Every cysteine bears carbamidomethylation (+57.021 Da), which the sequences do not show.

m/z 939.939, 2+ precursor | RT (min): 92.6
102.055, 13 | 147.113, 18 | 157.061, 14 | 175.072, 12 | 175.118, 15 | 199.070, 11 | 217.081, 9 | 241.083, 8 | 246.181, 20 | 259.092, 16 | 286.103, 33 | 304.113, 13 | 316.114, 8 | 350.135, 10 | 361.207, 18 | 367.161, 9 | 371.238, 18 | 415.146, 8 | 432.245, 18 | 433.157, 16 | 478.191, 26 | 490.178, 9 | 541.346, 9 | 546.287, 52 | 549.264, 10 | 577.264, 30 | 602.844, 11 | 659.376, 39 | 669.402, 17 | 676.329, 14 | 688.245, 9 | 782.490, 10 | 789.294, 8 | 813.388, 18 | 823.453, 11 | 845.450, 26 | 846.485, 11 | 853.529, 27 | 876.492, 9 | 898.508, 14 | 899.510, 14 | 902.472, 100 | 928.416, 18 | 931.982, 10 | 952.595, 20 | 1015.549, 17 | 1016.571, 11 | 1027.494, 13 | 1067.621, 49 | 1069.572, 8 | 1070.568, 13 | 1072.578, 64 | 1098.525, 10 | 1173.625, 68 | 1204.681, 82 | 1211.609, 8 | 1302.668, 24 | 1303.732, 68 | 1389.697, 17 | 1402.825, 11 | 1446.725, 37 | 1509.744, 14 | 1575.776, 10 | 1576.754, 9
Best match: SSEEGSETGLGWINADVK, secure, 99%
Calculated monoisotopic mass: 1877.8643 Da
Matched intensity: 53%
Bonds covered: 16 of 17
Residues whose order the peaks leave open: none
Fragment assignments: 902.472 = y8, 1173.625 = y11, 1072.578 = y10, 546.287 = y5, 659.376 = y6, 1446.725 = y14, 286.103 = b3-H2O, 845.450 = y7, 1302.668 = y12, 246.181 = y2, 147.113 = y1, 361.207 = y3, 432.245 = y4, 1015.549 = y9, 1389.697 = y13, 433.157 = b4, 259.092 = internal EE, 157.061 = b2-H2O, 304.113 = b3, 102.055 = imm(E), 175.072 = b2, 199.070 = internal SE-H2O, 1575.776 = y15, 688.245 = b7-H2O, 217.081 = internal SE, 490.178 = b5, 415.146 = b4-H2O, 241.083 = internal EE-H2O, 789.294 = b8-H2O, 316.114 = internal EEG
Another precursor seems to contribute: AYDQVVHDVAIQGLPVR, charge 2, m/z 940.50; its peaks: 175.118 = y1, 350.135 = b3, 371.238 = y3, 478.191 = b4, 541.346 = y5, 577.264 = b5, 669.402 = y6, 676.329 = b6, 782.490 = y7, 813.388 = b7, 853.529 = y8, 928.416 = b8, 952.595 = y9, 1067.621 = y10, 1098.525 = b10, 1204.681 = y11, 1211.609 = b11

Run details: Digestion protease: trypsin. Peptides were fragmented with HCD and the spectra were recorded on Orbitrap Exploris 480.